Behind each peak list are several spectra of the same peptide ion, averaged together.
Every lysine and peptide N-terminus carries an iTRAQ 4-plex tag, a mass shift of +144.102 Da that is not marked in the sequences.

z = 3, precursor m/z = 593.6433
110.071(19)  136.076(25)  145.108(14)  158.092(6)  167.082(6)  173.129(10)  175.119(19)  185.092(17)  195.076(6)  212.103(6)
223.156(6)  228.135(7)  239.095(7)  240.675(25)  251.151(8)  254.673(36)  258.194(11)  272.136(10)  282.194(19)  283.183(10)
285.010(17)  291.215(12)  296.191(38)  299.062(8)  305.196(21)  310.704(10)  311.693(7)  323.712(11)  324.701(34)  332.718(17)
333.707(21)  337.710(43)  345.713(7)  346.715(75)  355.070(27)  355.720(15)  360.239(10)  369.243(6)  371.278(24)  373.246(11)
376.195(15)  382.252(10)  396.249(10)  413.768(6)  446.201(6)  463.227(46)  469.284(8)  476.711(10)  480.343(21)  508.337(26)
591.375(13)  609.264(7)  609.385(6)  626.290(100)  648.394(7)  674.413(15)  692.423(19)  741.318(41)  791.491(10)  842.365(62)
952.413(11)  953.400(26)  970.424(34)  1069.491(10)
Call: ILHTTVQTDYSSNR
Confidence: 0.99
Mods: only the fixed ones | Share of listed intensity explained: 68% | Order not fixed by the main ion series: S12-N13
Interpreted peaks:
- imm H, 110.071
- imm Y, 136.076
- intact tag, 145.108
- y1-NH3, 158.092
- y1, 175.119
- internal-LH-CO, 223.156
- internal-VQ, 228.135
- internal-LH, 251.151
- b3 2+, 254.673
- b1, 258.194
- y2-NH3, 272.136
- b4-H2O 2+, 296.191
- b4 2+, 305.196
- b5-H2O 2+, 346.715
- b5 2+, 355.720
- b2, 371.278
- y3, 376.195
- b6-H2O 2+, 396.249
- y4-NH3, 446.201
- y4, 463.227
- b7 2+, 469.284
- y8-H2O 2+, 476.711
- a3, 480.343
- b3, 508.337
- b4-H2O, 591.375
- y5-NH3, 609.264
- b4, 609.385
- y5, 626.290
- b5-H2O, 692.423
- y6, 741.318
- b6-H2O, 791.491
- y7, 842.365
- y8-H2O, 952.413
- y8-NH3, 953.400
- y8, 970.424
- y9, 1069.491

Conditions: The sample was obtained from Plasmodium falciparum. MS/MS fragmentation: HCD.